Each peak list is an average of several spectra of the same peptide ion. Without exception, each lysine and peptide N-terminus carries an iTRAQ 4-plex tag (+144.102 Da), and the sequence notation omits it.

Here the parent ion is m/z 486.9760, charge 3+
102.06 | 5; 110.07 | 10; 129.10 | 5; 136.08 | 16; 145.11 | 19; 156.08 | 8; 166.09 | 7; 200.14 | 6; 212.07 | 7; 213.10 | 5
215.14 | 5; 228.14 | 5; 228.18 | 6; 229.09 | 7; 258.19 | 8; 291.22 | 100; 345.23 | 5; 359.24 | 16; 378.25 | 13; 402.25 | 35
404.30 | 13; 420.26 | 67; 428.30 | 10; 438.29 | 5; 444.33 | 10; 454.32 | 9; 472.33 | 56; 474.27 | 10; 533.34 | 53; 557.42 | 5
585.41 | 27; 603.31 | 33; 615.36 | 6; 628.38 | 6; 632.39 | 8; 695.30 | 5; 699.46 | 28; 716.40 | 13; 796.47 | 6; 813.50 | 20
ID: ITLLNNLIEK
Chance of being right: 99%
Intensity explained: 72%
Backbone bonds with an ion: 9 of 9
Residues whose order the peaks leave open: none
Assignments:
102.06 → immonium E
145.11 → tag ion
200.14 → int. LN-CO
215.14 → int. TL
228.14 → int. LN
229.09 → int. NN
258.19 → b1
291.22 → y1
359.24 → b2
402.25 → y2-H2O
420.26 → y2
444.33 → a3
454.32 → b3-H2O
472.33 → b3
533.34 → y3
557.42 → a4
585.41 → b4
699.46 → b5
796.47 → b6-NH3
813.50 → b6

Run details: Sampled organism(s): Plasmodium falciparum. Acquired with HCD fragmentation.